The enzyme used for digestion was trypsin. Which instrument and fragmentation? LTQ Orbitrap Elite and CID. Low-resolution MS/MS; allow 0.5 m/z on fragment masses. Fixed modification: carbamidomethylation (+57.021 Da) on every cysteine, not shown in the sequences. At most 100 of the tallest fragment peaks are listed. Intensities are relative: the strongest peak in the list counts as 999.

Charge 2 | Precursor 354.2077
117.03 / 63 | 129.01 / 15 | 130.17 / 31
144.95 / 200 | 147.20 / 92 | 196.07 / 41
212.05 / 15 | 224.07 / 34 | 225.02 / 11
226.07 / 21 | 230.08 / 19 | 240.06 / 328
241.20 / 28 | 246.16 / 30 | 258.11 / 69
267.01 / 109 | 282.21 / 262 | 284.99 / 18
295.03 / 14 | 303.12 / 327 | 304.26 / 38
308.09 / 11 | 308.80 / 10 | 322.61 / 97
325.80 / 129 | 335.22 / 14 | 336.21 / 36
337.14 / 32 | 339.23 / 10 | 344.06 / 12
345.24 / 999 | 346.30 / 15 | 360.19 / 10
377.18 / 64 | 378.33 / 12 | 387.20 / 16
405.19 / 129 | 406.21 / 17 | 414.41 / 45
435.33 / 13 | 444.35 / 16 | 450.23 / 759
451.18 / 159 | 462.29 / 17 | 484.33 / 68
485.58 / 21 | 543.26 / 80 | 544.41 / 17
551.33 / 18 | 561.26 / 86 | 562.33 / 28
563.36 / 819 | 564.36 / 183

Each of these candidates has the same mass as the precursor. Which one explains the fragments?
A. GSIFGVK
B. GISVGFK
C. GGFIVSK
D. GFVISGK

The answer is GSIFGVK, option A.

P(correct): 99%
Matched peaks: 117.03 a2; 144.95 b2; 147.20 y1; 240.06 b3-H2O; 246.16 y2; 258.11 b3; 282.21 y5²⁺; 303.12 y3; 325.80 y6²⁺; 345.24 parent-H2O²⁺; 377.18 a4; 405.19 b4; 406.21 b4 13C; 450.23 y4; 451.18 y4 13C; 543.26 b6-H2O; 544.41 b6-H2O 13C; 561.26 b6; 562.33 b6 13C; 563.36 y5; 564.36 y5 13C